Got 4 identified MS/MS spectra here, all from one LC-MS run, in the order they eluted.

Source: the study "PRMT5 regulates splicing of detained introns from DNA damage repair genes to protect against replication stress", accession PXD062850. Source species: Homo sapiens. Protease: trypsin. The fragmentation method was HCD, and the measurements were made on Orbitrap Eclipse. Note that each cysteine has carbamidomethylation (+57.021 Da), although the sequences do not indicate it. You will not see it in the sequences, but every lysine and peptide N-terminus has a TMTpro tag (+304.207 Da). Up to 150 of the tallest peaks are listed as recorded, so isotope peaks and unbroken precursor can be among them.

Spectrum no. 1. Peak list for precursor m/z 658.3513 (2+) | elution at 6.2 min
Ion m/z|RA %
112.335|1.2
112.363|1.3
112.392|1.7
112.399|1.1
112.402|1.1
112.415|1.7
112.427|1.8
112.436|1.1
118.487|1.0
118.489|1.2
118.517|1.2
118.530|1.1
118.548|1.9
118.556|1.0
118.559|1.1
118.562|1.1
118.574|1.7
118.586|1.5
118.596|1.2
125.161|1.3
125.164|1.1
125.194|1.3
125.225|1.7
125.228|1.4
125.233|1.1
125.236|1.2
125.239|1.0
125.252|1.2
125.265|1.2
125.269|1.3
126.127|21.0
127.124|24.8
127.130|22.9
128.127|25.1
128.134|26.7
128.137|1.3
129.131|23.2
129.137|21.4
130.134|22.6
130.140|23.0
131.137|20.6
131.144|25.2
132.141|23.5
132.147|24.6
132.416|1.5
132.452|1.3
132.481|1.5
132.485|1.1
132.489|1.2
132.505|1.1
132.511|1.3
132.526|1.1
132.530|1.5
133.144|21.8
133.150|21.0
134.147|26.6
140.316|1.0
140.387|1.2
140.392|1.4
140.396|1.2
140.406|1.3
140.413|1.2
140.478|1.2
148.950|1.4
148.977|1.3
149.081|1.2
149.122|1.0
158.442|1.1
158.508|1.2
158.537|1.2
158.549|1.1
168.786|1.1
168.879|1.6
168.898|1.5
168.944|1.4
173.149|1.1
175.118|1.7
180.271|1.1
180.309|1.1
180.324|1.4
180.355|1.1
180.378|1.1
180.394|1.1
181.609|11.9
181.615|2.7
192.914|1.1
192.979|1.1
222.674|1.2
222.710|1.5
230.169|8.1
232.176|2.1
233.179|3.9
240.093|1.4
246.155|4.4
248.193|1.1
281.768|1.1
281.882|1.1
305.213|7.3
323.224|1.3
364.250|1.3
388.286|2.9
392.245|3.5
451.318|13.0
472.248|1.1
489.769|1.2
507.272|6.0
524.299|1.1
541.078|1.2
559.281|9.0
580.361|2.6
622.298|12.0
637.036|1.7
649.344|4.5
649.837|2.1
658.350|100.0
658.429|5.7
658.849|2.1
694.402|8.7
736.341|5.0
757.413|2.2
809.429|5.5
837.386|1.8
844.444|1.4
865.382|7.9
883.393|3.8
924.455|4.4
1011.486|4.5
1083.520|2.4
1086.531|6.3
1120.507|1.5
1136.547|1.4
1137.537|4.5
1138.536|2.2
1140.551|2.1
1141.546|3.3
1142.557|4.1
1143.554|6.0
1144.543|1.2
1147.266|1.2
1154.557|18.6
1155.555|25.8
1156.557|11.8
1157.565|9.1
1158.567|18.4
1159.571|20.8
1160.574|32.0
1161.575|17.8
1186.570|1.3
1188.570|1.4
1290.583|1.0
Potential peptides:
#1 SHLDSPEAR [fairly confident]
Calculated mass: 1314.6853 Da
Error: +2.1 ppm
Order not shown by the fragments: H2-D4, P6-E7
Marked peaks: parent²⁺ at 658.350, reporter ion at 128.134, reporter ion at 134.147, reporter ion at 131.144, reporter ion at 128.127, reporter ion at 127.124, reporter ion at 132.147, reporter ion at 132.141, reporter ion at 129.131, reporter ion at 130.140, reporter ion at 127.130, reporter ion at 130.134, reporter ion at 133.144, reporter ion at 129.137, reporter ion at 126.127, reporter ion at 133.150, reporter ion at 131.137, y5 at 559.281, tag ion at 305.213, parent-H2O²⁺ at 649.344, y2 at 246.155, y8 at 924.455, b1 at 392.245, b4 at 757.413, parent²⁺+i at 658.849, parent-NH3²⁺ at 649.837, y1 at 175.118, b5 at 844.444, reporter ion at 128.137, a1 at 364.250, y4 at 472.248

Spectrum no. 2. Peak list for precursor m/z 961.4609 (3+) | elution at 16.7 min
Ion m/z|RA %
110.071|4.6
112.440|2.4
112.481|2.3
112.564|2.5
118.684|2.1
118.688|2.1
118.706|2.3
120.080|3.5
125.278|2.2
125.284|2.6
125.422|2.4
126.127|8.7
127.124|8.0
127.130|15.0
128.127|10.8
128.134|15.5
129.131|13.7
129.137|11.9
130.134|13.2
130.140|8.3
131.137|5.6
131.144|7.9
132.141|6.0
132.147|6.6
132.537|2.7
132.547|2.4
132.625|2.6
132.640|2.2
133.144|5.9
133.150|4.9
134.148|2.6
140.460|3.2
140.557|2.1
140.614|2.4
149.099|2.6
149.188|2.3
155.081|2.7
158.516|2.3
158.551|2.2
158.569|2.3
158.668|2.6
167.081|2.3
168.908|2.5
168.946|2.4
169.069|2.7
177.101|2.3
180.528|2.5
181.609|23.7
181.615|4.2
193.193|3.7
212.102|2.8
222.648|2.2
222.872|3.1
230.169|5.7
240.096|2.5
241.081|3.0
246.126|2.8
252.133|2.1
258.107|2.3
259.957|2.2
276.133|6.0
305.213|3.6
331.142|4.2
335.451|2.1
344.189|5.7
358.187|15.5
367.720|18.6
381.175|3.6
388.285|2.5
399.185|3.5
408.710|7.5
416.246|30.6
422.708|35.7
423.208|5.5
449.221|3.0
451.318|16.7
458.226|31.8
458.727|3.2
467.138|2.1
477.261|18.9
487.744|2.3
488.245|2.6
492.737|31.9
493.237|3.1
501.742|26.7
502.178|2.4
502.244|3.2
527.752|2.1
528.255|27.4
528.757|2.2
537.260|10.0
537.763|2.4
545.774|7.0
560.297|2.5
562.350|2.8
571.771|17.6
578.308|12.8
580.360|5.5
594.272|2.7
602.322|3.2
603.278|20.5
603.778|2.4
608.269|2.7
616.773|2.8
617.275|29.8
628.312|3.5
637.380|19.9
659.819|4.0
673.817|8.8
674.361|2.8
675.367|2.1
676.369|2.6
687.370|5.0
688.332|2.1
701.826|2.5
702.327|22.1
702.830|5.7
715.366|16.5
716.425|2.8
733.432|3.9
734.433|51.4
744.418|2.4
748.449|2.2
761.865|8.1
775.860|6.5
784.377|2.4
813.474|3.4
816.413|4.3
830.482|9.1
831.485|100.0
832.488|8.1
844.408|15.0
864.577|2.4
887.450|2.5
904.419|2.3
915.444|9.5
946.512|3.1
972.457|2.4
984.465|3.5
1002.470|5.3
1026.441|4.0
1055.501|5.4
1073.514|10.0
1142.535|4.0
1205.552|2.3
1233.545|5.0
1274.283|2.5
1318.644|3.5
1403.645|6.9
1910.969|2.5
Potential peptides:
#1 GDTHEASACLGFQEEDPPGEK [confident]
Calculated mass: 2881.3685 Da
Error: -2.7 ppm
Order not shown by the fragments: G1-D2, Q13-E14
Marked peaks: y5 at 831.485, y4 at 734.433, b5²⁺ at 422.708, b7-H2O²⁺ at 492.737, b6²⁺ at 458.226, y5²⁺ at 416.246, b9²⁺ at 617.275, b8-H2O²⁺ at 528.255, b7²⁺ at 501.742, b11²⁺ at 702.327, y3 at 637.380, b2 at 477.261, y4²⁺ at 367.720, y1 at 451.318, b4 at 715.366, reporter ion at 128.134, b4²⁺ at 358.187, reporter ion at 127.130, b5 at 844.408, reporter ion at 129.131, reporter ion at 130.134, b3 at 578.308, reporter ion at 129.137, reporter ion at 128.127, b8 at 1073.514, b8²⁺ at 537.260, b6 at 915.444, b10²⁺ at 673.817, reporter ion at 126.127, reporter ion at 130.140, y5+i at 832.488, reporter ion at 127.124, reporter ion at 131.144, b11 at 1403.645, reporter ion at 132.147, b12²⁺ at 775.860, int. FQ at 276.133, reporter ion at 132.141, reporter ion at 133.144, b11²⁺+i at 702.830, reporter ion at 131.137, b5²⁺+i at 423.208, y2 at 580.360, b8-H2O at 1055.501, b7 at 1002.470, a4 at 687.370, b9 at 1233.545, reporter ion at 133.150, imm. H at 110.071, y12-H2O²⁺ at 816.413, int. CLG at 331.142, b16²⁺ at 1026.441, tag ion at 305.213, int. PPGE at 381.175, y15²⁺ at 984.465, imm. F at 120.080, y5-H2O at 813.474, b6²⁺+i at 458.727, b7²⁺+i at 502.244, y6 at 946.512, b7-H2O²⁺+i at 493.237, b6-H2O²⁺ at 449.221, y2-H2O at 562.350, y4-H2O at 716.425, int. PG at 155.081, b9-H2O²⁺ at 608.269, reporter ion at 134.148, b3-H2O at 560.297, int. QE-H2O at 240.096, a6 at 887.450, b8²⁺+i at 537.763, int. QEED at 502.178, int. QE at 258.107, b14²⁺ at 904.419, a9 at 1205.552, b8-H2O²⁺+i at 528.757, int. PPG at 252.133

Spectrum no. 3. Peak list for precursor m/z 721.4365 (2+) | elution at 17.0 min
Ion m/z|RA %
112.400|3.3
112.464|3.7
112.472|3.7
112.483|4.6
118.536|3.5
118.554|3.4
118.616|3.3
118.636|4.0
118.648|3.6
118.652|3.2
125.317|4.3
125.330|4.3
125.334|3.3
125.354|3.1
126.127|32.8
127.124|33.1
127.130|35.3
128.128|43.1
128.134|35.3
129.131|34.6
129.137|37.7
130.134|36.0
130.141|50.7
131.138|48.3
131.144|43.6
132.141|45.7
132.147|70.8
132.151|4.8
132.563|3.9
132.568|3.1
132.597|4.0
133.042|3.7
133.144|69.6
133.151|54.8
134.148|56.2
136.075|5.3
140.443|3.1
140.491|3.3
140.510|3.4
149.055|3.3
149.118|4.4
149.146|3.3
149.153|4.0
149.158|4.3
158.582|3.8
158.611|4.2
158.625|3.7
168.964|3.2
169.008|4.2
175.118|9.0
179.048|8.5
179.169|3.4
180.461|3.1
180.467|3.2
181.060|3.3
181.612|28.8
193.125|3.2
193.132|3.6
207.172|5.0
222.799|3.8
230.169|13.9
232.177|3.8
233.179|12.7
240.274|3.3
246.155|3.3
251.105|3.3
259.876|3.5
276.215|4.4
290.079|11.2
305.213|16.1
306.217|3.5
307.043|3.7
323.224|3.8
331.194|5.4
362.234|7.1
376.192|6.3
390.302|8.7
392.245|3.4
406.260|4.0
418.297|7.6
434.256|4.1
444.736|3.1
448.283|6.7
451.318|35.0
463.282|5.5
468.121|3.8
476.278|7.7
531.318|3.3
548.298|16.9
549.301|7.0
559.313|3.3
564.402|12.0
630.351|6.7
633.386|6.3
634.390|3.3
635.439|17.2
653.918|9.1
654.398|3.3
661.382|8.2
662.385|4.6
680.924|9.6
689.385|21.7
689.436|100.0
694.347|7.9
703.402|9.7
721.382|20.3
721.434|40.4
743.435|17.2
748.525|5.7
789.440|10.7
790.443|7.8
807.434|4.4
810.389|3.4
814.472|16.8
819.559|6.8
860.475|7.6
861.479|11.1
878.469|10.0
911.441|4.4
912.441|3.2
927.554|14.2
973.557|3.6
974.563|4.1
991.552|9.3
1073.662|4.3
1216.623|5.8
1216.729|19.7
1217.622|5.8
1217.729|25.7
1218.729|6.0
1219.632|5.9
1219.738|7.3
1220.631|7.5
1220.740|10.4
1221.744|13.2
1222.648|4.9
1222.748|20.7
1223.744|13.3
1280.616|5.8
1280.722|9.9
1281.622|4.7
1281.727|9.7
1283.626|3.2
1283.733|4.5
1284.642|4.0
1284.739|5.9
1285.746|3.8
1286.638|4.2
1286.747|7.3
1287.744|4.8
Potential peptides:
#1 GNM(ox)ALAIK [confident]
Calculated mass: 1440.8620 Da
Error: -2.4 ppm
Order not shown by the fragments: none
Marked peaks: parent-CH4SO²⁺ at 689.436, reporter ion at 132.147, reporter ion at 133.144, reporter ion at 134.148, reporter ion at 133.151, reporter ion at 130.141, reporter ion at 131.138, reporter ion at 132.141, reporter ion at 131.144, reporter ion at 128.128, parent²⁺ at 721.434, reporter ion at 129.137, reporter ion at 130.134, reporter ion at 128.134, reporter ion at 127.130, y1 at 451.318, reporter ion at 129.131, reporter ion at 127.124, reporter ion at 126.127, b5-CH4SO at 743.435, y3 at 635.439, b6-CH4SO at 814.472, tag ion at 305.213, b7-CH4SO at 927.554, y2 at 564.402, b6 at 878.469, b7 at 991.552, b4 at 694.347, b2 at 476.278, b1 at 362.234, y5 at 819.559, a2 at 448.283, b4-CH4SO at 630.351, y4 at 748.525, reporter ion at 132.151, b5 at 807.434, tag ion+i at 306.217, b3-CH4SO at 559.313

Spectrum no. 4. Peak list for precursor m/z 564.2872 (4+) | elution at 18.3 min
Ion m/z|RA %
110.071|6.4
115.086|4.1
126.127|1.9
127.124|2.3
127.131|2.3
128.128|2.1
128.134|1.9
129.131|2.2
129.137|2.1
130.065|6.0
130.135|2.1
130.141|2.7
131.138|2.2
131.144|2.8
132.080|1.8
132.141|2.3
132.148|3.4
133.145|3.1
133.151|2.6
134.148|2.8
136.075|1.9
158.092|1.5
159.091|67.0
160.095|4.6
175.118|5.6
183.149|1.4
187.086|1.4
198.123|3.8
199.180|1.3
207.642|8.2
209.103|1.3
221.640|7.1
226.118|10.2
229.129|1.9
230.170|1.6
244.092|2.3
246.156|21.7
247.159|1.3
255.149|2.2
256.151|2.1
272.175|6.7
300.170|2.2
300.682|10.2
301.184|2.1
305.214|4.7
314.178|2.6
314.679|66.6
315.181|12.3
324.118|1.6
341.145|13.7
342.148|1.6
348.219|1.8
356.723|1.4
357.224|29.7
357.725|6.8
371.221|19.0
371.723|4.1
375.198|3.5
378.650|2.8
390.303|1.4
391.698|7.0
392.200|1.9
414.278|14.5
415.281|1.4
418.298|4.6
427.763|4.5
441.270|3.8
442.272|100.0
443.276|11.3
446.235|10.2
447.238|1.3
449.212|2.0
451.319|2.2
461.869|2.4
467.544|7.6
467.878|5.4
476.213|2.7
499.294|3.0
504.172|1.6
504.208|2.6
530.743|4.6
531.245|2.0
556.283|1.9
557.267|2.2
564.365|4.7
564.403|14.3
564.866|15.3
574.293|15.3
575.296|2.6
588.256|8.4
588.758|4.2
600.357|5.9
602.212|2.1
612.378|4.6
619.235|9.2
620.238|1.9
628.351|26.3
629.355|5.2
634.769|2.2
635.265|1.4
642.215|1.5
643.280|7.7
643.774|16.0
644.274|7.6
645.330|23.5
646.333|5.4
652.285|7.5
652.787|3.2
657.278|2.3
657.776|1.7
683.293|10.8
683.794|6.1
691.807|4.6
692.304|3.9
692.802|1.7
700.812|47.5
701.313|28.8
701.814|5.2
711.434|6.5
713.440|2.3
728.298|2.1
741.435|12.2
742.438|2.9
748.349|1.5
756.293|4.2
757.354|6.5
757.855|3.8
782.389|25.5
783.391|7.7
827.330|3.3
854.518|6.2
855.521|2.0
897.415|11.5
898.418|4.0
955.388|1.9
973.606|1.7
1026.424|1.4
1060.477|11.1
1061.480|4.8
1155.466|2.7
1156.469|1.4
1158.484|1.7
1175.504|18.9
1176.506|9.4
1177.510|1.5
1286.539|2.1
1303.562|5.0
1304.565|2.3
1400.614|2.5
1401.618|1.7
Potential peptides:
#1 HWILPQDYDHAQAEAR [confident]
Calculated mass: 2253.1252 Da
Error: -2.4 ppm
Order not shown by the fragments: none
Marked peaks: b1 at 442.272, imm. W at 159.091, b2²⁺ at 314.679, y12²⁺ at 700.812, y12²⁺+i at 701.313, b2 at 628.351, y7 at 782.389, y6 at 645.330, y2 at 246.156, b3²⁺ at 371.221, y10 at 1175.504, y11-NH3²⁺ at 643.774, y5 at 574.293, a1 at 414.278, int. PQD at 341.145, b2²⁺+i at 315.181, b3 at 741.435, y8 at 897.415, b1+i at 443.276, y9 at 1060.477, int. PQ at 226.118, y4 at 446.235, y10+i at 1176.506, int. PQDYD at 619.235, y10²⁺ at 588.256, y11-H2O²⁺ at 643.280, y7+i at 783.391, y11-NH3²⁺+i at 644.274, y12³⁺ at 467.544, y11²⁺ at 652.285, b1²⁺ at 221.640, y7²⁺ at 391.698, int. WI-CO at 272.175, y13²⁺ at 757.354, imm. H at 110.071, b4 at 854.518, a2 at 600.357, y1 at 175.118, y6+i at 646.333, y12³⁺+i at 467.878, b2+i at 629.355, y12²⁺+2i at 701.814, y11 at 1303.562, y9+i at 1061.480, tag ion at 305.214, imm. W+i at 160.095, y9²⁺ at 530.743, y12-H2O²⁺ at 691.807, b4²⁺ at 427.763, y10²⁺+i at 588.758, int. PQDYDH at 756.293, b3²⁺+i at 371.723, y8+i at 898.418, y12-H2O²⁺+i at 692.304, y13²⁺+i at 757.855, int. PQ-CO at 198.123, y3 at 375.198, reporter ion at 132.148, y11²⁺+i at 652.787, reporter ion at 133.145, b3+i at 742.438, reporter ion at 134.148, reporter ion at 131.144, reporter ion at 130.141, y5+i at 575.296, int. PQDY at 504.208, reporter ion at 133.151, y12 at 1400.614, y11+i at 1304.565, reporter ion at 127.131, a3 at 713.440, int. QD at 244.092, reporter ion at 132.141, reporter ion at 127.124, int. WI at 300.170, y5-NH3 at 557.267, reporter ion at 131.138, reporter ion at 129.131, reporter ion at 130.135, reporter ion at 128.128, y11-NH3 at 1286.539, reporter ion at 129.137, y9²⁺+i at 531.245, b4+i at 855.521, y8²⁺ at 449.212, reporter ion at 128.134, imm. Y at 136.075, y2-NH3 at 229.129, reporter ion at 126.127, y5-H2O at 556.283, y7²⁺+i at 392.200, int. PQDYD+i at 620.238, y12+i at 1401.618, y10-NH3 at 1158.484, y12-H2O²⁺+2i at 692.802, int. PQD+i at 342.148, y1-NH3 at 158.092, y13-H2O²⁺ at 748.349, y10+2i at 1177.510, a1+i at 415.281, int. HA at 209.103, y4+i at 447.238, y2+i at 247.159